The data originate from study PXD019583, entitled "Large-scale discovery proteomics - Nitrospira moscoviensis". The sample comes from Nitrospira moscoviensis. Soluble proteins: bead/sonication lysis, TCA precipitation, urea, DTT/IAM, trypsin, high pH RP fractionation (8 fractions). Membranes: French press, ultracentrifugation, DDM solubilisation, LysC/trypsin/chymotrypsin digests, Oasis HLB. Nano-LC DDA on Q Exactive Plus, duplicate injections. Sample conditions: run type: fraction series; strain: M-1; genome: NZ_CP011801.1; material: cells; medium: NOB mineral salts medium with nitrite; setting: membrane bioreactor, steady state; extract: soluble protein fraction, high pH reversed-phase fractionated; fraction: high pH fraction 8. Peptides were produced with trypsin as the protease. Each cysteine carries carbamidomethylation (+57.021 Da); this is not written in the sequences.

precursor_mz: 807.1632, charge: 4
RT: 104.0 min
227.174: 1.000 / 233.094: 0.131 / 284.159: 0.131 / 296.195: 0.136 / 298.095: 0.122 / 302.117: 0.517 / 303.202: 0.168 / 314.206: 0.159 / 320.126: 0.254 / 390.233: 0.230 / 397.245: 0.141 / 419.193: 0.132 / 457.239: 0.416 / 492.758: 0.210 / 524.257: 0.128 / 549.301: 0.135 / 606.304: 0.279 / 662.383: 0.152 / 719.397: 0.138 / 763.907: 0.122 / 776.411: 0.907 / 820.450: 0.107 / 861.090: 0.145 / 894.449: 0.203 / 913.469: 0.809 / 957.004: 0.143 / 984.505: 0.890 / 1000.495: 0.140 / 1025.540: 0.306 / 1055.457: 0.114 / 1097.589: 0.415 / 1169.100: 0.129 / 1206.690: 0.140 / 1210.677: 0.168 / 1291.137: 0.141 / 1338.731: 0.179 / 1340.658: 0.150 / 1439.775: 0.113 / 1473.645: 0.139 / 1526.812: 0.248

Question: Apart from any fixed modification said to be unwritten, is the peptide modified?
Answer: No, nothing to report.

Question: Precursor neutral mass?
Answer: By the relation M = (m/z − 1.00728) × 4, M is 3224.624 Da.

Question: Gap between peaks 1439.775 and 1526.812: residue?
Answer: The gap amounts to 87.037; the matching residue is serine (S) at residue mass 87.032.

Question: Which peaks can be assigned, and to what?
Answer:
* 303.202 = y3
* 390.233 = y4
* 606.304 = y6
* 719.397 = y7
* 776.411 = y8
* 913.469 = y9
* 457.239 = y9++
* 984.505 = y10
* 492.758 = y10++
* 1097.589 = y11
* 549.301 = y11++
* 1210.677 = y12
* 1338.731 = y14
* 1439.775 = y15
* 1526.812 = y16
* 763.907 = y16++
* 820.450 = y17++
* 957.004 = y19++
* 1025.540 = y20++
* 1169.100 = y23++
* 1291.137 = y25++
* 861.090 = y25+++
* 1340.658 = y26++
* 1000.495 = y29+++
* 227.174 = b2
* 314.206 = b3
* 1473.645 = b13
* 296.195 = b3-H2O
* 397.245 = b4-H2O
* 233.094 = internal TM
* 298.095 = internal HC
* 302.117 = internal STM-H2O
* 320.126 = internal STM
* 419.193 = internal STMV

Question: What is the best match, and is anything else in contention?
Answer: IISTMVDEGMVHCIISTGALIAHGLSESVGK - 99%

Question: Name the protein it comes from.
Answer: Putative Deoxyhypusine synthase (NITMOv2_4302, A0A0K2GII3), residues 79 to 109.

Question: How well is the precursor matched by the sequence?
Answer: The calculated m/z comes out at 807.1634, for an error of -0.2 ppm.

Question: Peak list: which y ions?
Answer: y3, y4, y6, y7, y8, y9, y10, y11, y12, y14, y15, y16, y17, y19, y20, y23, y25, y26 and y29.